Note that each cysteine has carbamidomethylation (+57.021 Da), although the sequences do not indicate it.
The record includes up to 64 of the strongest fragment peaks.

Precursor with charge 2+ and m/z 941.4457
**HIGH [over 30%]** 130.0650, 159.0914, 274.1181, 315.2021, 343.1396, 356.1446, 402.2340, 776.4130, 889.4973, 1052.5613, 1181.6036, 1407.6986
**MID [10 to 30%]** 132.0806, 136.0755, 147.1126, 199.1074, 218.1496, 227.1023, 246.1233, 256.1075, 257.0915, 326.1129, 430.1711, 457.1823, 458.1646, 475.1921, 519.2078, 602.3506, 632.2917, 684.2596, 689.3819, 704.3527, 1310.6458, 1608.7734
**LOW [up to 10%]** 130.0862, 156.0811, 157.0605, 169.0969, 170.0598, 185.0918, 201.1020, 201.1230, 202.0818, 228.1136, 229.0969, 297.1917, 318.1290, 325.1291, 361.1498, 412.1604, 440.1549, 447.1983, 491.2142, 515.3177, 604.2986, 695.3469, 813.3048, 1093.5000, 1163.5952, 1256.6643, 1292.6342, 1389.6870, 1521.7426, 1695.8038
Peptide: WSSNPEEYISSSLSPAK [99%]
PTMs: none
Molecular formula: C83H124N20O30
Theoretical neutral mass: 1880.8792 Da
Share of listed intensity explained: 85%
Backbone bonds with an ion: 16 of 16
Protein match: Transcription termination/antitermination protein NusA (nusA, A3DE47)
Organism: Acetivibrio thermocellus
Peak identities: 147.1126 -> y1; 218.1496 -> y2; 315.2021 -> y3; 402.2340 -> y4; 515.3177 -> y5; 602.3506 -> y6; 689.3819 -> y7; 776.4130 -> y8; 889.4973 -> y9; 1052.5613 -> y10; 1181.6036 -> y11; 1310.6458 -> y12; 1407.6986 -> y13; 704.3527 -> y13++; 1521.7426 -> y14; 1608.7734 -> y15; 1695.8038 -> y16; 274.1181 -> b2; 361.1498 -> b3; 475.1921 -> b4; 130.0862 -> y1-NH3; 201.1230 -> y2-NH3; 297.1917 -> y3-H2O; 1163.5952 -> y11-H2O; 1292.6342 -> y12-H2O; 1389.6870 -> y13-H2O; 695.3469 -> y13-H2O++; 256.1075 -> b2-H2O; 343.1396 -> b3-H2O; 457.1823 -> b4-H2O; 458.1646 -> b4-NH3; 684.2596 -> b6-NH3; 813.3048 -> b7-NH3; 246.1233 -> a2; 447.1983 -> a4; 169.0969 -> int. PA; 185.0918 -> int. SP; 199.1074 -> int. PE-CO; 202.0818 -> int. SN; 227.1023 -> int. PE; 356.1446 -> int. PEE; 519.2078 -> int. PEEY; 632.2917 -> int. PEEYI; 136.0755 -> immonium Y; 159.0914 -> immonium W

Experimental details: Experimental condition: organism: SEM1b microbial consortium (Ruminiclostridium thermocellum, Coprothermobacter proteolyticus, Methanothermobacter thermautotrophicus and others); material: cells from culture; medium: spruce cellulose medium; time: 18 h. Digestion protease: trypsin. The spectra come from Q Exactive, and fragmentation was by HCD.